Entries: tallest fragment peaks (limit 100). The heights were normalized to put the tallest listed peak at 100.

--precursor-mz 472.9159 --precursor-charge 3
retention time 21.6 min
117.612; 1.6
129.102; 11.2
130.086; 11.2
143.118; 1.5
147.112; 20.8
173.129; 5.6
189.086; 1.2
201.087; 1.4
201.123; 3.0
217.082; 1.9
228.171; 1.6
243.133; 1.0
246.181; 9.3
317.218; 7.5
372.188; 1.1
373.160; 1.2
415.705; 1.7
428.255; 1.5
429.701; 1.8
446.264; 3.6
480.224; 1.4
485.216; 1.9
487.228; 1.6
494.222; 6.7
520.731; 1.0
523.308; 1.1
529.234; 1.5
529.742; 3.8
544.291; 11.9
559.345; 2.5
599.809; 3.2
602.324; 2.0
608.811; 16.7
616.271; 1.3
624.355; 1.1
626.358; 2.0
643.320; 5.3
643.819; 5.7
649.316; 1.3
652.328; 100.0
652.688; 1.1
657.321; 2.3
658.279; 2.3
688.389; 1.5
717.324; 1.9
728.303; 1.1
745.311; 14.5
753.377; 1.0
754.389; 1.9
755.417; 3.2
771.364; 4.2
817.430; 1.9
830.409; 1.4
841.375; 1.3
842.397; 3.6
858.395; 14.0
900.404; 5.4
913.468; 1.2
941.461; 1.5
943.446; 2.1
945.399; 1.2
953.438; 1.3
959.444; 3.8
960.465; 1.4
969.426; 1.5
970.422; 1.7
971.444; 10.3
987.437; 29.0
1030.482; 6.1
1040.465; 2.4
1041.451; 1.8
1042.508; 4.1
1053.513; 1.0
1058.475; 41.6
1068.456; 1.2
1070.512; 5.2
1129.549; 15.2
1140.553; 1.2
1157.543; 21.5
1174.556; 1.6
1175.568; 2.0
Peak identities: 147.112 -> y1 | 246.181 -> y2 | 317.218 -> y3 | 446.264 -> y4 | 559.345 -> y5 | 688.389 -> y6 | 817.430 -> y7 | 544.291 -> y9 2+ | 608.811 -> y10 2+ | 652.328 -> y11 2+ | 201.123 -> b2 | 858.395 -> b7 | 429.701 -> b7 2+ | 129.102 -> y1-H2O | 130.086 -> y1-NH3 | 228.171 -> y2-H2O | 599.809 -> y10-H2O 2+ | 643.320 -> y11-H2O 2+ | 643.819 -> y11-NH3 2+ | 841.375 -> b7-NH3 | 173.129 -> a2 | 189.086 -> int(SE-CO) | 201.087 -> int(EA) | 217.082 -> int(SE) | 243.133 -> int(EI) | 487.228 -> int(SENR) | 529.234 -> int(ENRE)
Possible peptides:
- ISENREEIEAVK [99%]
Elemental formula: C59H101N17O23; Precursor error: +0.2 ppm; Matched intensity: 51%; Source protein: Guanine deaminase (Gda, Q9WTT6)

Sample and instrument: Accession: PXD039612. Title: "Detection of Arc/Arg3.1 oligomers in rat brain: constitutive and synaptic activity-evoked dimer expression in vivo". Biological source: Rattus norvegicus. The proteins had been digested by trypsin. Mass spectrometer: Orbitrap Exploris 480. Fragmentation method: HCD.